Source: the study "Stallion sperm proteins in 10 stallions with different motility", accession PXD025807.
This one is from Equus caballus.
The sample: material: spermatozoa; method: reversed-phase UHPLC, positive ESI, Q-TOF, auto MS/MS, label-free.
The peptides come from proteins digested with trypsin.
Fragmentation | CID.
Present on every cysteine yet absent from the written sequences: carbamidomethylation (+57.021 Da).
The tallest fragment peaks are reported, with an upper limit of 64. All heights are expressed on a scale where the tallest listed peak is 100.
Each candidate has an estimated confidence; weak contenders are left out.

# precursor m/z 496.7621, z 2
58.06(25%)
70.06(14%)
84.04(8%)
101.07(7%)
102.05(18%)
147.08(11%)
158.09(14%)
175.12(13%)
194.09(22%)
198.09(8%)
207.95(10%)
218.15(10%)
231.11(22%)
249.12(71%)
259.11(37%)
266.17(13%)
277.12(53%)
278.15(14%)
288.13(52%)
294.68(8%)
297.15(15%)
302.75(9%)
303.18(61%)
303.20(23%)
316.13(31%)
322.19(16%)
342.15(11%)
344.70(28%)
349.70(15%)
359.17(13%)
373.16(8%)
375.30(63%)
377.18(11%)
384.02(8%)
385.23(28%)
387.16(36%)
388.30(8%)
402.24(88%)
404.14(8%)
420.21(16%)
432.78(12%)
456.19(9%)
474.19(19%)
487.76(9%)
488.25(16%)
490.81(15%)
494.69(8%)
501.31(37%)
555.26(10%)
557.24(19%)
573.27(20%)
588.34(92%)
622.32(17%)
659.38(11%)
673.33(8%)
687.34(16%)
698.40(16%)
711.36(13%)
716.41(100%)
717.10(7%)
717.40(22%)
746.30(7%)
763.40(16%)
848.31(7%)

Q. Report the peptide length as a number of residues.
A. A total of 9 residues.

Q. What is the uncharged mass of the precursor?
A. 991.510 Da, found by subtracting 1.00728 from the m/z and multiplying the difference by 2.

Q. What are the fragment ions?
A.
mz,ion
175.12,y1
303.18,y2
402.24,y3
501.31,y4
588.34,y5
294.68,y5++
659.38,y6
716.41,y7
277.12,b2
158.09,y1-NH3
698.40,y7-H2O
349.70,y7-H2O++
259.11,b2-H2O
316.13,b3-H2O
387.16,b4-H2O
573.27,b6-H2O
102.05,a1
249.12,a2
487.76,p-H2O++
488.25,p-NH3++
84.04,immonium E-H2O
101.07,immonium Q

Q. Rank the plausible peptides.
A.
* EFGASVVQR (99%)

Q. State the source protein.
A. Actin related protein T2 (ACTRT2, F7DVW3), residues 366 to 374.